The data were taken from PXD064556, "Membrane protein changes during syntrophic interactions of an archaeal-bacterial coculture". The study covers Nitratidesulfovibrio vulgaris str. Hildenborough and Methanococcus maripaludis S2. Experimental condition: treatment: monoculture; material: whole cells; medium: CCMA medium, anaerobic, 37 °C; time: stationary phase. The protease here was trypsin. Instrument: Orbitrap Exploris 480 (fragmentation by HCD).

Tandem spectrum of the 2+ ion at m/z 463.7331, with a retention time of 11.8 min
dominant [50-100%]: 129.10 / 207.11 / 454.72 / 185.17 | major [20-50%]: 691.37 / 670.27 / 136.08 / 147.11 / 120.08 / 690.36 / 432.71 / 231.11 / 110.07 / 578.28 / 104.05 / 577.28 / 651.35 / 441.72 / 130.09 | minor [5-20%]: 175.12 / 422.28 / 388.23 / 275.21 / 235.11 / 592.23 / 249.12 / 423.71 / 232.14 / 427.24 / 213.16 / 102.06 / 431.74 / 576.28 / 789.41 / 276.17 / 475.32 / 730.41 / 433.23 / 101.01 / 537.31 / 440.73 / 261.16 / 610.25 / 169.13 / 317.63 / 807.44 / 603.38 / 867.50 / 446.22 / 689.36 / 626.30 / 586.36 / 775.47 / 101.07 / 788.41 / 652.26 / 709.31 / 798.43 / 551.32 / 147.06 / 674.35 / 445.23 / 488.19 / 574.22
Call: M(+15.99)DIEFKK
P(correct): 0.90
Formula: C41H67N9O13S | Precursor error: -6.7 ppm | Intensity explained: 25% | Backbone bonds with an ion: 4 of 6 | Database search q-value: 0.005 | Source protein: Uncharacterized protein (MMP0113, Q6M105) | Position in protein: 1-7 | Organism: Methanococcus maripaludis | Measured neutral mass: 925.452 Da | Stretches of unproven order: M1-I3
Peak annotations:
- 147.11: y1+
- 275.21: y2+
- 422.28: y3+
- 551.32: y4+
- 652.26: b5+
- 129.10: y1-H2O+
- 130.09: y1-NH3+
- 431.74: p-CH4SO++
- 102.06: Imm-E
- 104.05: Imm-M
- 120.08: Imm-F